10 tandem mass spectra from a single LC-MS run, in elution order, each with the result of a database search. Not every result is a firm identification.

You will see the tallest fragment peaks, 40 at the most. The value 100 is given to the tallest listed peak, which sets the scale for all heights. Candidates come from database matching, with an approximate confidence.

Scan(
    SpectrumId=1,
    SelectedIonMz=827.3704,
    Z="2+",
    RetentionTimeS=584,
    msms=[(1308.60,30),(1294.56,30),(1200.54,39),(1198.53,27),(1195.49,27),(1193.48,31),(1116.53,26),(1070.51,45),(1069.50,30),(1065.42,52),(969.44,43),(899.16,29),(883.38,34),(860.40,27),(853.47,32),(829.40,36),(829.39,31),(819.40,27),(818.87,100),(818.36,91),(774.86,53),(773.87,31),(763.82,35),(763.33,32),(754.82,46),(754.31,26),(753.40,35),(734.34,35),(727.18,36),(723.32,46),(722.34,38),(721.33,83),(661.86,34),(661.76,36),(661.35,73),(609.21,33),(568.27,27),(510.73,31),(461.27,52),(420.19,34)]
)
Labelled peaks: [(461.27, "y4"), (661.35, "y6 +AE"), (1069.50, "y9 +TC[Carbamidomethyl]F"), (1198.53, "y10 +E"), (721.33, "y12++ +DK"), (1193.48, "b10"), (661.76, "b11++ +E"), (754.31, "b13++ +GK"), (1308.60, "y11-H2O"), (818.36, "parent-H2O++"), (818.87, "parent-NH3++"), (754.82, "b13++ M+1")]
Matches: {"[Delta:H(2)C(2)]-ADDKETC[Carbamidomethyl]FAEEGKK": 0.55}
Neutral mass: 1652.726 Da

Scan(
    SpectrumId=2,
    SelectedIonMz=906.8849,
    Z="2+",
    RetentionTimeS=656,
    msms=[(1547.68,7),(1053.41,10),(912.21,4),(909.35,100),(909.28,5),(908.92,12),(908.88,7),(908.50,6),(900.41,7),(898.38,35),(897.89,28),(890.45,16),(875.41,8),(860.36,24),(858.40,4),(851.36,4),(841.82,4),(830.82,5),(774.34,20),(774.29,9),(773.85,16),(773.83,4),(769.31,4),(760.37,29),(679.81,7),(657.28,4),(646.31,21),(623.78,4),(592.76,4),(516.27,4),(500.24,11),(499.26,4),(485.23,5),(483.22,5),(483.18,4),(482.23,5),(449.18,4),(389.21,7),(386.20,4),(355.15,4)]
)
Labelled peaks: [(760.37, "y7"), (875.41, "y8 +D"), (773.85, "y14++"), (1053.41, "b9"), (769.31, "b14++"), (646.31, "y6-NH3"), (858.40, "y8-NH3"), (897.89, "parent-H2O++"), (898.38, "parent-NH3++"), (485.23, "internal PSSVN")]
Matches: {"EHHN[Deamidated]GNFTDPSSVNEK": 0.35}
Neutral mass: 1811.755 Da

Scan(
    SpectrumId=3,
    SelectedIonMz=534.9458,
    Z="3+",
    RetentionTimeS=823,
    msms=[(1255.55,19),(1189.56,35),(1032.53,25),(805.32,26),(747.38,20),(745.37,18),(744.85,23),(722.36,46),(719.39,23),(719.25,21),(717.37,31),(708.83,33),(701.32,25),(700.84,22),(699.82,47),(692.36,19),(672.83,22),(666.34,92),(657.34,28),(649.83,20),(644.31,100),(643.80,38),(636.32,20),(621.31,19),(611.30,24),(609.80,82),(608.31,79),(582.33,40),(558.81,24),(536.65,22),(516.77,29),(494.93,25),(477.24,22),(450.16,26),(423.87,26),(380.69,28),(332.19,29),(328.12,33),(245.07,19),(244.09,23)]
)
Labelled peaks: [(332.19, "y4"), (582.33, "y6 +HL"), (719.39, "y7 +H"), (1032.53, "y10 +GQQ"), (516.77, "y10++"), (609.80, "y12++ +GE"), (666.34, "y13++ +I"), (657.34, "y13-H2O++"), (244.09, "internal GEG")]
Matches: {"[Carbamidomethyl]-LTIGEGQQHHLGGAK": 0.40}
Neutral mass: 1601.816 Da

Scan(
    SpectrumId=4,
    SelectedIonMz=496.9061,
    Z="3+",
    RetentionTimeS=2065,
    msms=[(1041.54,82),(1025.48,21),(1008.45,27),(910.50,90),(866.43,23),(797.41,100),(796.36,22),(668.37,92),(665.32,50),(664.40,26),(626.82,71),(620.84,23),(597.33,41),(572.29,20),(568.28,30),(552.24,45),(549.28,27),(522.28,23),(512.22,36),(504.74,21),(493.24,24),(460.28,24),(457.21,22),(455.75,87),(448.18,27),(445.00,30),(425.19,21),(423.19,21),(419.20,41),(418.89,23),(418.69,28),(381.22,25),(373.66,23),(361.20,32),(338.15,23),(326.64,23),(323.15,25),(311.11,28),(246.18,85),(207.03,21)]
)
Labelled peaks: [(246.18, "y2 +VK"), (361.20, "y3 +D"), (460.28, "y4 +V"), (597.33, "y5 +H"), (668.37, "y6 +A"), (797.41, "y7 +E"), (910.50, "y8 +I"), (455.75, "y8++"), (1041.54, "y9 +M"), (448.18, "b3 +W[Dioxidation]QT"), (626.82, "y11-H2O++")]
Matches: {"W[Dioxidation]QTMIEAHVDVK": 0.85}
Chemical formula: C65H101N17O21S
Source protein: Small ribosomal subunit protein eS1 (RPS3A, P61247)
Neutral mass: 1487.696 Da
Order not shown by the fragments: W1-T3, V11-K12

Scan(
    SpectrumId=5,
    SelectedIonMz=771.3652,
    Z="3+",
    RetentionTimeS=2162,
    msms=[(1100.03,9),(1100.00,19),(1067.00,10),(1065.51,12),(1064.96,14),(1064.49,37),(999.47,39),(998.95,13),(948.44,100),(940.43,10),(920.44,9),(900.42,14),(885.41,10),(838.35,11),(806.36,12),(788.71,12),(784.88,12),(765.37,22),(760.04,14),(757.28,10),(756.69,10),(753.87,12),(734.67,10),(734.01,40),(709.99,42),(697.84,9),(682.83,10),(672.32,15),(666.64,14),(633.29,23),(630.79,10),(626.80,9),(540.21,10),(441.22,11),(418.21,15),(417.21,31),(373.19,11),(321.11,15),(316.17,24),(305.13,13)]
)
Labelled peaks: [(806.36, "y6"), (784.88, "y13++"), (948.44, "y16++ +PTE"), (998.95, "y17++ +T"), (1064.49, "y18++ +M"), (709.99, "y18+++"), (1100.00, "y19++ +A"), (316.17, "b3 +LAM"), (417.21, "b4 +T"), (753.87, "b14++"), (441.22, "y3-NH3"), (765.37, "parent-H2O+++")]
Matches: {"LAMTPTERPHGSDIC[Carbamidomethyl]TSWPR": 0.90}
Chemical formula: C98H154N30O31S2
Source protein: Serine/threonine-protein kinase Nek9 (NEK9, Q8TD19)
Neutral mass: 2311.074 Da
Order not shown by the fragments: P5-E7, R8-I14, C15-R20

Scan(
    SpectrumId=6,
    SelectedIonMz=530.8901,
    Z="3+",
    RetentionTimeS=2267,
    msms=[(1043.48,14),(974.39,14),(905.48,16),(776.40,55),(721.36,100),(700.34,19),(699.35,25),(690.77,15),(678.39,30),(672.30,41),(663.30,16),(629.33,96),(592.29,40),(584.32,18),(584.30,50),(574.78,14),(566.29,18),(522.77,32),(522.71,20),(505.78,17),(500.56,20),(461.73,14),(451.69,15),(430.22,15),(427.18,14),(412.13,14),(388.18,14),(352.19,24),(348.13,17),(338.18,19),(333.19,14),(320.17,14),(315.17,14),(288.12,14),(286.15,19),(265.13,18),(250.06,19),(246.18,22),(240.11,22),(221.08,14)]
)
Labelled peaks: [(584.30, "y5"), (721.36, "y6 +H"), (905.48, "y8 +AL"), (592.29, "y10++ +DY"), (672.30, "y11++ +C[Carbamidomethyl]"), (352.19, "y3-H2O"), (566.29, "y5-H2O"), (663.30, "y11-H2O++")]
Matches: {"SC[Carbamidomethyl]C[Carbamidomethyl]DYALHVDITH": 0.85}
Chemical formula: C66H99N19O23S2
Source protein: Dihydropyrimidinase-related protein 3 (DPYSL3, Q14195)
Neutral mass: 1589.648 Da
Termini: one end was not made by the enzyme
Order not shown by the fragments: S1-C2, D4-Y5, A6-L7, V9-H13

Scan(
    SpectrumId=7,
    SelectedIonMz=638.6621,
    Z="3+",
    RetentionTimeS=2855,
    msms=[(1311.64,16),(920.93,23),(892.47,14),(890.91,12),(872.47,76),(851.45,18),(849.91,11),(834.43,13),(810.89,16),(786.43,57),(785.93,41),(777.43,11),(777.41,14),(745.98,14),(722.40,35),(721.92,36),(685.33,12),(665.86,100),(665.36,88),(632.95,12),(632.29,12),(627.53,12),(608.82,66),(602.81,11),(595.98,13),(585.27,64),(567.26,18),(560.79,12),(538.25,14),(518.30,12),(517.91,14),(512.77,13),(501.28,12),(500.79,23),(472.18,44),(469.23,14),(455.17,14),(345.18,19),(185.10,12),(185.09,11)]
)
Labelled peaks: [(872.47, "y8"), (500.79, "y9++ +K"), (608.82, "y11++ +SE"), (665.36, "y12++ +I"), (721.92, "y13++ +L"), (785.93, "y14++ +Q"), (851.45, "y15++ +M"), (472.18, "b4"), (585.27, "b5 +L"), (685.33, "b12++"), (777.43, "y14-NH3++"), (567.26, "b5-H2O"), (185.09, "a2"), (665.86, "y12++ M+1"), (786.43, "y14++ M+1")]
Matches: {"[Delta:H(2)C(2)]-EGMQLISEKPETEAVVK": 0.90}
Source protein: Spectrin beta chain, non-erythrocytic 1 (SPTBN1, Q01082)
Neutral mass: 1912.964 Da
Order not shown by the fragments: E1-G2, S7-E8, P10-T12, E13-K17

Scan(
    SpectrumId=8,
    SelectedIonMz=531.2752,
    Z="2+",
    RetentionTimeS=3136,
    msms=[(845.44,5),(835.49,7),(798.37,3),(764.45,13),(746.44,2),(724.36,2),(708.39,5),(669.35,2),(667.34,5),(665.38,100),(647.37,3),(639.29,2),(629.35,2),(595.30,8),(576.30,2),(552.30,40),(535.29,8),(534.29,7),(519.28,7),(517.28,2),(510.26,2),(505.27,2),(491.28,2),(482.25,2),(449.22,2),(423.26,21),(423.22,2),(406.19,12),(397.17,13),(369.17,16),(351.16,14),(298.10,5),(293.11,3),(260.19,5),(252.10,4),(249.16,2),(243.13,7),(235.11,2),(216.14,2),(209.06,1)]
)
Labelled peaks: [(260.19, "y2 +LK"), (423.26, "y3 +Y"), (552.30, "y4 +E"), (665.38, "y5 +L"), (764.45, "y6 +V"), (835.49, "y7 +A"), (298.10, "b3 +[Glu->pyro-Glu]-EDA"), (397.17, "b4 +V"), (639.29, "b6 +LE"), (534.29, "y4-H2O"), (647.37, "y5-H2O"), (746.44, "y6-H2O"), (369.17, "a4"), (243.13, "internal LE"), (293.11, "internal EY"), (406.19, "internal LEY"), (519.28, "internal LEYL")]
Matches: {"[Glu->pyro-Glu]-EDAVLEYLK": 0.75}
Neutral mass: 1060.536 Da

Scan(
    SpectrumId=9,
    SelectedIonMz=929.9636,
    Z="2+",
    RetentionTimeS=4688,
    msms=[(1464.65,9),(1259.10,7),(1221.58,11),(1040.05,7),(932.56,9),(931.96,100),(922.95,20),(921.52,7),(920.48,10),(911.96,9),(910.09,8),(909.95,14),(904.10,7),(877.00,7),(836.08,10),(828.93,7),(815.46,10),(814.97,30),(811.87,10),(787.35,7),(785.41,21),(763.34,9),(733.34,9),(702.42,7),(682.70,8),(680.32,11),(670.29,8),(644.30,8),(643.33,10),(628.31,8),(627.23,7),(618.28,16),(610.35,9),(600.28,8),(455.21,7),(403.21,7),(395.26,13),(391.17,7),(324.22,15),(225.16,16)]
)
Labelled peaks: [(618.28, "y5"), (1221.58, "y10"), (1464.65, "y12 +EN"), (225.16, "b2 +[Delta:H(2)C(2)]-VV"), (324.22, "b3 +V"), (395.26, "b4 +A"), (785.41, "b7 +ENF"), (600.28, "y5-H2O")]
Matches: {"[Delta:H(2)C(2)]-VVVAENFDEIVNNENK": 0.40}
Neutral mass: 1857.913 Da

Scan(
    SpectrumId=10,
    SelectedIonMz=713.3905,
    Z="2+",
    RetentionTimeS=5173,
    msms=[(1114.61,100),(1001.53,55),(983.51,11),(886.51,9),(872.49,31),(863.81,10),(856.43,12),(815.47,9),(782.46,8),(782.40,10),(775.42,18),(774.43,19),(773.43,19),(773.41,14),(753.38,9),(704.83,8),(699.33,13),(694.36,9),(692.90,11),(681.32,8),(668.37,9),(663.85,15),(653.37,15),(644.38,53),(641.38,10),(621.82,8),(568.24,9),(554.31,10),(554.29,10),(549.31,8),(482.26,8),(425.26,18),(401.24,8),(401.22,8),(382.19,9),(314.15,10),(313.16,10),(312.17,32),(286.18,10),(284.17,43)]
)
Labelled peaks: [(644.38, "y6"), (773.43, "y7 +E"), (872.49, "y8 +V"), (1001.53, "y9 +E"), (1114.61, "y10 +L"), (312.17, "b2 +[Delta:H(2)C(2)]-VW"), (425.26, "b3 +L"), (554.29, "b4 +E"), (653.37, "b5 +V"), (782.40, "b6 +E"), (983.51, "y9-H2O"), (284.17, "a2"), (401.22, "internal VGML")]
Matches: {"[Delta:H(2)C(2)]-VWLEVEPVGMLK": 0.35}
Neutral mass: 1424.766 Da

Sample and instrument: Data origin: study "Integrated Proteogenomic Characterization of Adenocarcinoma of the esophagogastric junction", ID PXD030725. In terms of species, the sample is from Homo sapiens. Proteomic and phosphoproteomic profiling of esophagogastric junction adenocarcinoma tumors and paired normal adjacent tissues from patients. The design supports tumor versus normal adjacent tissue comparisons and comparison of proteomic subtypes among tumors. Tissue ground under liquid nitrogen, lysed, TCA precipitated, trypsin digested; phosphopeptides enriched by IMAC; nanoElute reversed-phase gradient, timsTOF Pro in PASEF mode. The sample: material: esophagogastric junction tissue. Protease: trypsin.